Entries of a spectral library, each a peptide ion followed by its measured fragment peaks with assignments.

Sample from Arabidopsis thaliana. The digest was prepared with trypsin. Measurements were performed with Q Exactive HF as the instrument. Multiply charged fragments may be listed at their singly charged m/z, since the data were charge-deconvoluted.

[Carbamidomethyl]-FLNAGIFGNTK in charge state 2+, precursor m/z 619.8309
[86.097] 33 "imm(L/I)"
[110.072] 3
[120.081] 8 "imm(F)"
[129.102] 4 "y1-H2O"
[132.081] 4
[133.061] 3
[136.076] 5
[147.112] 4 "y1"
[159.091] 2
[173.055] 2
[173.128] 2
[175.119] 5
[177.102] 60 "a1"
[181.097] 3
[183.149] 4
[187.144] 5
[190.082] 3
[199.109] 5
[201.123] 2
[211.144] 3
[212.103] 2
[215.138] 2
[227.102] 4
[243.108] 4 "internal-NAG"
[245.164] 6
[248.160] 2 "y2"
[273.160] 2
[290.186] 65 "a2"
[310.212] 3
[318.181] 9 "b2"
[356.144] 4
[356.193] 2 "internal-LNAG"
[362.202] 2 "y3"
[387.200] 4
[419.225] 8 "y4"
[432.225] 5 "b3"
[451.264] 3
[469.240] 1
[474.197] 4
[488.293] 2
[503.262] 2 "b4"
[511.213] 3
[549.262] 2 "y5-NH3"
[560.283] 2 "b5"
[566.293] 13 "y5"
[580.306] 9
[623.312] 3
[624.304] 6
[679.374] 2 "y6"
[709.354] 9
[719.370] 2 "y7-NH3"
[723.372] 4
[736.393] 24 "y7"
[806.407] 100
[825.400] 3
[836.458] 3
[904.460] 5 "y9-NH3"
[905.447] 2
[919.489] 17
[921.480] 38 "y9"
[937.500] 3
[1020.528] 8
[1034.569] 6 "y10"
[1035.558] 2
Confidence in the match: 0.85

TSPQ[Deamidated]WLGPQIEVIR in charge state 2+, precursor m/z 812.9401
[115.087] 1
[159.092] 4 "imm(W)"
[161.093] 2 "a2"
[175.119] 5 "y1"
[189.087] 2 "b2"
[198.125] 1 "internal-PQ-CO"
[199.108] 5 "internal-PQ[Deamidated]-CO"
[226.119] 10 "internal-PQ"
[227.102] 20 "internal-PQ[Deamidated]"
[244.130] 2
[268.130] 2 "b3-H2O"
[272.176] 3 "internal-WL-CO"
[288.204] 2 "y2"
[300.170] 1 "internal-WL"
[314.136] 2 "internal-SPQ[Deamidated]"
[339.201] 2 "internal-PQI"
[385.188] 3
[387.271] 3 "y3"
[412.198] 4
[413.181] 26 "internal-PQ[Deamidated]W"
[498.272] 4
[516.313] 3 "y4"
[525.282] 2
[526.266] 8 "internal-PQ[Deamidated]WL"
[573.268] 3 "a5"
[583.266] 4
[601.266] 4 "b5"
[629.398] 2 "y5"
[678.323] 2
[696.336] 4 "b6-H2O"
[714.345] 3 "b6"
[718.409] 6
[771.358] 1
[854.509] 32 "y7"
[911.531] 100 "y8"
[991.503] 2
[1024.614] 41 "y9"
[1154.569] 5
[1210.694] 33 "y10"
[1339.737] 5 "y11"
[1354.677] 1
[1400.769] 2
[1418.784] 4 "y12-H2O"
[1436.791] 32 "y12"
[1606.856] 1
Confidence in the match: 0.99

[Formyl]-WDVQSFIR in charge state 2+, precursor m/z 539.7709
[159.077] 7
[175.119] 15 "y1"
[177.113] 3
[183.040] 4
[187.071] 2
[187.087] 4 "a1"
[187.108] 4 "internal-DV-CO"
[213.050] 6
[215.081] 5 "b1"
[215.103] 2 "internal-DV"
[228.135] 3 "internal-VQ"
[233.165] 2
[237.123] 2
[238.142] 15
[242.149] 3
[258.134] 3
[285.087] 4
[288.202] 7 "y2"
[325.125] 9
[325.162] 14
[330.108] 39 "b2"
[383.165] 2
[401.182] 10 "a3"
[425.215] 3
[429.177] 11 "b3"
[435.271] 9 "y3"
[437.725] 2
[457.721] 3
[511.245] 2
[522.304] 52 "y4"
[534.243] 2
[543.749] 2
[554.254] 3
[606.309] 4
[608.283] 2
[610.794] 2
[626.255] 3 "b5-H2O"
[632.350] 9 "y5-H2O"
[632.816] 5
[633.334] 15 "y5-NH3"
[639.314] 5
[650.362] 100 "y5"
[676.986] 2
[703.362] 24
[713.857] 5
[717.321] 3
[749.431] 27 "y6"
[752.357] 4
[864.449] 2 "y7"
[931.463] 15
[1125.495] 4
[1171.504] 6
[1185.565] 2
[1238.579] 3
[1246.611] 4
[1256.557] 2
[1284.585] 13
[1327.632] 7
[1355.622] 6
[1367.622] 3
[1384.644] 14
[1431.651] 11
[1531.713] 4
[1759.817] 3
Confidence in the match: 0.90

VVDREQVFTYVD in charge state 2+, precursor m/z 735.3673
[119.050] 4
[120.081] 25 "imm(F)"
[129.102] 6
[136.076] 94 "imm(Y)"
[147.113] 2
[171.149] 8 "a2"
[175.119] 2
[185.165] 8
[199.144] 5 "b2"
[213.160] 3
[231.113] 9 "internal-FT-H2O"
[233.113] 35 "y2"
[235.144] 23 "internal-YV-CO"
[237.123] 13 "internal-TY-CO"
[244.093] 3
[247.144] 2 "internal-VF"
[249.124] 5 "internal-FT"
[263.139] 23 "internal-YV"
[265.118] 15 "internal-TY"
[330.181] 4
[364.188] 8 "b6++"
[394.175] 8 "internal-FTY-H2O"
[396.175] 5 "y3"
[412.185] 5 "internal-FTY"
[437.724] 2
[470.270] 2 "b4"
[483.259] 3
[511.253] 2 "internal-VFTY"
[536.778] 2
[599.318] 3 "b5"
[699.386] 3
[717.339] 2
[718.325] 2
[727.373] 22 "b6"
[798.447] 16 "a7"
[826.441] 48 "b7"
[858.410] 7
[874.451] 3
[909.480] 3
[927.487] 3
[945.516] 14 "a8"
[951.474] 7
[957.479] 19
[973.508] 42 "b8"
[975.488] 6
[975.497] 4
[1028.540] 6
[1030.535] 13
[1046.563] 11 "a9"
[1056.547] 100 "b9-H2O"
[1072.543] 3
[1074.557] 87 "b9"
[1091.556] 3
[1120.540] 5
[1138.540] 4
[1174.590] 3
[1191.614] 15
[1193.595] 8
[1209.626] 23 "a10"
[1219.613] 12 "b10-H2O"
[1237.620] 78 "b10"
[1255.603] 5
[1271.594] 4 "y10"
[1322.694] 4
Confidence in the match: 0.99